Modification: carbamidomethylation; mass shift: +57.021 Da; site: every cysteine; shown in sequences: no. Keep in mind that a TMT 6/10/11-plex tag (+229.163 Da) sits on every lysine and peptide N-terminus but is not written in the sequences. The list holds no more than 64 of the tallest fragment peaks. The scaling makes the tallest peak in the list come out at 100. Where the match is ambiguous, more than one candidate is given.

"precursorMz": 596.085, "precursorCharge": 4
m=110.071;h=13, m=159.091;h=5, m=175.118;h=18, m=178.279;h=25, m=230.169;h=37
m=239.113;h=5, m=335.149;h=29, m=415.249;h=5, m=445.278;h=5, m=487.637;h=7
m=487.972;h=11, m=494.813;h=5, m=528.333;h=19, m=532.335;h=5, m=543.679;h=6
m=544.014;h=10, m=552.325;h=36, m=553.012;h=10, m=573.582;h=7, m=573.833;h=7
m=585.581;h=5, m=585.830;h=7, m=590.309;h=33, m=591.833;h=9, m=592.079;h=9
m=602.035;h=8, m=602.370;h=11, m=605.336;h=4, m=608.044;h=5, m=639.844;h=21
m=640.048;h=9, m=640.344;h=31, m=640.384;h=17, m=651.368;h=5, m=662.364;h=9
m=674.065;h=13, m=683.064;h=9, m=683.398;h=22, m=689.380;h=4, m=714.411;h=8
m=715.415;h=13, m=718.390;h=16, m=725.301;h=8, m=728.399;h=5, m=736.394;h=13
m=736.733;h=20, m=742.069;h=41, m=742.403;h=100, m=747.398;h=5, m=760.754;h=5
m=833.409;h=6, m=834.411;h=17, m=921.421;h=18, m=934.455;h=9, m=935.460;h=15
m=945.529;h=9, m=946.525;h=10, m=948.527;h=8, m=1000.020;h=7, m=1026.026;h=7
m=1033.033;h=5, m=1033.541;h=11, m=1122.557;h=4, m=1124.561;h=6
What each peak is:
175.118,y1
335.149,y2
725.301,y5
921.421,y7
639.844,y8^2+
445.278,b4^2+
494.813,b5^2+
552.325,b6^2+
487.637,b7^3+
553.012,b9^3+
602.035,b10^3+
640.048,b11^3+
683.064,b12^3+
591.833,p-NH3^4+
230.169,cleaved tag
487.972,b7^3+ isotope
592.079,p-NH3^4+ isotope
602.370,b10^3+ isotope
640.344,y8^2+ isotope
640.384,b11^3+ isotope
683.398,b12^3+ isotope
Candidate: SNTKVDKPVFNECR
Estimated confidence: near certain, 99%
Could also be: -
PTMs: only the fixed ones | Calculated monoisotopic mass: 2380.3141 Da | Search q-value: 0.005 | Neutral mass: 2380.311 Da | Order not fixed by the main ion series: S1-K4, P8-V9

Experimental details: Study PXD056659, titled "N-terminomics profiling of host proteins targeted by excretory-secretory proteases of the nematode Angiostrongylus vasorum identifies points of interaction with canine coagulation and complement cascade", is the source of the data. The study covers Canis lupus familiaris and Angiostrongylus vasorum. Experimental condition: material: serum; health: healthy; tmt channels: Angiostrongylus vasorum ESP-treated and PBS control, 5 dogs each; extract: post-polymer N-terminal peptides (TAILS). Digestion of the proteins employed trypsin. Mass spectrometer Orbitrap Fusion Lumos, fragmentation HCD.